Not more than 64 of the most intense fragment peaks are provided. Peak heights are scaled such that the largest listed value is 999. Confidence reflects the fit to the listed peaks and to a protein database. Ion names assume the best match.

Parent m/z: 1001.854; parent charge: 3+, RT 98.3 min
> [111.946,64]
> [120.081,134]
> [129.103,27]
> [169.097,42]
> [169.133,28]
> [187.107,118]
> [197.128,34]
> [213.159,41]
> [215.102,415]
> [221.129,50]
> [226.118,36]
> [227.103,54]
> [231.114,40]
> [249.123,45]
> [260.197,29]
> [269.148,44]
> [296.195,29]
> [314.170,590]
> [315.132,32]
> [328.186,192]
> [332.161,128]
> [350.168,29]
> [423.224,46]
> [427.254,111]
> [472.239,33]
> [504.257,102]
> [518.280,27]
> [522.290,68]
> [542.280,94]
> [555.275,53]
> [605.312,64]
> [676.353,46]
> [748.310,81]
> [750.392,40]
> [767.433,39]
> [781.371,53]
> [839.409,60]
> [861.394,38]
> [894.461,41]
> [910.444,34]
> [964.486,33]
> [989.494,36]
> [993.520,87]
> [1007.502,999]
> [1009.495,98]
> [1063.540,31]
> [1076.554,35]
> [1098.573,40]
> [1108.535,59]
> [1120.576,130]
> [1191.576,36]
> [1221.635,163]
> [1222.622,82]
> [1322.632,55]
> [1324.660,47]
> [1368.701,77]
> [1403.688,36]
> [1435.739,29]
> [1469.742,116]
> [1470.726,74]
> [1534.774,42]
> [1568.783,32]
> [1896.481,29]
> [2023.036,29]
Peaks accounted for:
mz,ion
260.197,y2
518.280,y4
605.312,y5
676.353,y6
839.409,y7
910.444,y8
1007.502,y9
504.257,y9^2
1120.576,y10
1221.635,y11
1368.701,y12
1469.742,y13
215.102,b2
314.170,b3
427.254,b4
542.280,b5
964.486,b9
1322.632,b13
1435.739,b14
1534.774,b15
129.103,y1-H2O
989.494,y9-H2O
2023.036,y19-NH3
1222.622,y23-H2O^2
187.107,a2
169.097,internal-PA
169.133,internal-PV-CO
197.128,internal-PV
213.159,internal-VI
221.129,internal-TF-CO
227.103,internal-PE
231.114,internal-TF-H2O
249.123,internal-TF
296.195,internal-PVV
328.186,internal-VID
332.161,internal-PAY
350.168,internal-TFT
423.224,internal-PEPV
522.290,internal-PEPVV
555.275,internal-PVVSGD
120.081,immonium F
Peptide: DVVIDPEPVVSGDLVTFTIPAYASEELK
Est. probability: 0.99
Other possibilities: n/a
PTMs: none; Molecular formula: C137H215N29O46; Share of listed intensity explained: 80%; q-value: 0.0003; Protein match: MD-2-related lipid-recognition domain-containing protein (AXG93_2381s1300, A0A176VNE0); Residues: 42-69; Observed mass: 3002.540 Da

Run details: Sample origin: Marchantia polymorpha. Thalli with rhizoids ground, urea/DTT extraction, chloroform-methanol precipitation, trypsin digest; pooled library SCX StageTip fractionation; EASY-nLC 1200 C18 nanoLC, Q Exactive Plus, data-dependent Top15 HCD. Conditions of this sample: run type: fraction series; material: thallus with rhizoids; pooled conditions: Tak-1, Tak-2, Mpfer-1, Mpmri-1; extract: strong cation exchange fractionation; fraction: SCX fraction 5. Digestion of the proteins employed trypsin. Precursors were fragmented using HCD; instrument: Q Exactive Plus.